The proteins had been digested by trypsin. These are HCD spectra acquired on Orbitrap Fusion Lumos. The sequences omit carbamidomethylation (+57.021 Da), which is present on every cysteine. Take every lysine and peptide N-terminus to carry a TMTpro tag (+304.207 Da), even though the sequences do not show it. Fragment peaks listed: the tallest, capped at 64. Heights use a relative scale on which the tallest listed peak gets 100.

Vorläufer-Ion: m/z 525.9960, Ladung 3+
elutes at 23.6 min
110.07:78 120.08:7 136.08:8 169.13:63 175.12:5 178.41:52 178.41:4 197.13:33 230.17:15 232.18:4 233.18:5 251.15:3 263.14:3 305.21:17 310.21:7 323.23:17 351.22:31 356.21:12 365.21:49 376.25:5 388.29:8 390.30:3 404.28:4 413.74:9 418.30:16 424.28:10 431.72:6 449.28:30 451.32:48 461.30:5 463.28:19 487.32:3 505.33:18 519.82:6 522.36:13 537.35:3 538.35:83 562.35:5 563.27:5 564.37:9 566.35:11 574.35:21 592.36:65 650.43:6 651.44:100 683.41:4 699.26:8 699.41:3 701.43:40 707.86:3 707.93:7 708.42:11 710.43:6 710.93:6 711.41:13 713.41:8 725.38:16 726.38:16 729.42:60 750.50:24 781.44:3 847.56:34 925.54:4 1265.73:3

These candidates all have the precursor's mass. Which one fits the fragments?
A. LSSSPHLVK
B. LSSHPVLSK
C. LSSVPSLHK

B, LSSHPVLSK. The b and y ion matches total 4 for A, 15 for B and 4 for C.

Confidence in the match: 0.99
Matched peaks: 110.07: immonium H; 169.13: int(PV-CO); 197.13: int(PV); 305.21: intact tag; 310.21: int(PVL); 356.21: b4-H2O++; 365.21: b4++; 390.30: a1; 413.74: b5++; 418.30: b1; 424.28: y5++; 451.32: y1; 463.28: b6++; 487.32: b2-H2O; 505.33: b2; 519.82: b7++; 538.35: y2; 564.37: a3; 574.35: b3-H2O; 592.36: b3; 651.44: y3; 701.43: a4; 711.41: b4-H2O; 729.42: b4; 750.50: y4; 847.56: y5; 925.54: b6